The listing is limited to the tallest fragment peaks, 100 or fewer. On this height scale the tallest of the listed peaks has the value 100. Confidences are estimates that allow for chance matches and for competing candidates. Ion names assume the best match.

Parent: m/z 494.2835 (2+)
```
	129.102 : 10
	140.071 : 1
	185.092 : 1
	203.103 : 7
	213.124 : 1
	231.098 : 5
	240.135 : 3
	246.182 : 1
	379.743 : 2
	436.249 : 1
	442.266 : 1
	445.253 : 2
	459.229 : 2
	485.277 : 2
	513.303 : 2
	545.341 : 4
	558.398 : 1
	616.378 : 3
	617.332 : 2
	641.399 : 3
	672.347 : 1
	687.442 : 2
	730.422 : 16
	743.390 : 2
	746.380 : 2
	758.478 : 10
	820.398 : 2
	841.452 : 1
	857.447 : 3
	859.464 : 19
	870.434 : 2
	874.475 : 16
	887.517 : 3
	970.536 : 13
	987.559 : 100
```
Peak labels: y5 545.341, y6 +A 616.378, y7 +N 730.422, y8 +E 859.464, y8-H2O 841.452, b2-H2O 240.135, p-H2O²⁺ 485.277, p 987.559
First choice: KENAGTVRI
ID confidence: moderate
Lower-ranked matches: KENRQSII, very low
Observed mass: 986.552 Da
Probable second peptide in the scan: TEAEKIAKV, charge 2, m/z 494.79; its peaks: b2 231.098, y2 246.182, y5 558.398, y6 687.442, b7 743.390, y7 758.478, y8 887.517

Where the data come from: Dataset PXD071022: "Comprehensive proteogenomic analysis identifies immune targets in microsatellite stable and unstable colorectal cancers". The sample is from Homo sapiens. Conditions of this sample: material: primary tumor tissue (large intestine); clinical group: mucinous adenocarcinoma; extract: HLA class I peptides (W6/32 immunoprecipitation). No digest: the peptides were measured without adding a protease. Measurements were performed with Orbitrap Ascend as the instrument.